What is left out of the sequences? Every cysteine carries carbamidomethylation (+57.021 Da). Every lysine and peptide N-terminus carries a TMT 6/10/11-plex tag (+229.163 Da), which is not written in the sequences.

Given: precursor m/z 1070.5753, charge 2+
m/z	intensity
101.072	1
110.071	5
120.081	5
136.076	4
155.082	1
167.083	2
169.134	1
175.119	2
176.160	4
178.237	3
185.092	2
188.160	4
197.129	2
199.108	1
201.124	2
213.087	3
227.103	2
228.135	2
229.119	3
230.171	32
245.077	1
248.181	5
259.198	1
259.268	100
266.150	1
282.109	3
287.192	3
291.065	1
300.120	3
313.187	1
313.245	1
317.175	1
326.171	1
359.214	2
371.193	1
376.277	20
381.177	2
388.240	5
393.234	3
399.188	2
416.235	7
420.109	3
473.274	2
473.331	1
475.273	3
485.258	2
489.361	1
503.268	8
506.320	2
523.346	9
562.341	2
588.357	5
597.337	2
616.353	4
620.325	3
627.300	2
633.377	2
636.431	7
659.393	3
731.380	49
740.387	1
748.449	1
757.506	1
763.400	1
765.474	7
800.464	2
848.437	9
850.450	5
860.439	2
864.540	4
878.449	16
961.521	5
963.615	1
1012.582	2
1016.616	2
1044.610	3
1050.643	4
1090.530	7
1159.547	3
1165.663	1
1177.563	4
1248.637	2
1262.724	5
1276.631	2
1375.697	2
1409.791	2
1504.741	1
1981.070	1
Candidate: GESLDFPDSVVELFK, very likely, 90%
Mods: only the fixed ones; Theoretical neutral mass: 2139.1505 Da; Error: -6.8 ppm; Matched intensity: 55%; Backbone bonds with an ion: 14 of 14; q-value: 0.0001; From protein: Pyruvate carboxylase (pyc, Q9KWU4); Position in protein: 903-917; Species: Bacillus subtilis; Neutral mass: 2139.136 Da
Peak assignments:
immonium F	120.081
int PD-CO	185.092
int SL	201.124
int PD	213.087
int LD	229.119
intact tag	230.171
a1	259.198
int PDS-H2O	282.109
b1	287.192
int PDS	300.120
y1	376.277
a2	388.240
int PDSV	399.188
b2	416.235
a3	475.273
b3-H2O	485.258
b3	503.268
y2-NH3	506.320
y2	523.346
a4	588.357
b4	616.353
int PDSVVE	627.300
y3	636.431
b5	731.380
y4-NH3	748.449
y4	765.474
a6	850.450
b6-H2O	860.439
y5	864.540
b6	878.449
y6	963.615
y7	1050.643
b8	1090.530
b9-H2O	1159.547
y8	1165.663
b9	1177.563
a10	1248.637
y9	1262.724
b10	1276.631
b11	1375.697
y10	1409.791
b12	1504.741

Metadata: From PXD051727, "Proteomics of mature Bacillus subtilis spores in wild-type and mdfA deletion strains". The sample comes from Bacillus subtilis PY79. Recorded for this sample: strain: PY79; material: mature spores; extract: high pH reversed-phase peptide fraction; fraction: 4. Protease for the digest: trypsin. The peptides were measured on Orbitrap Fusion.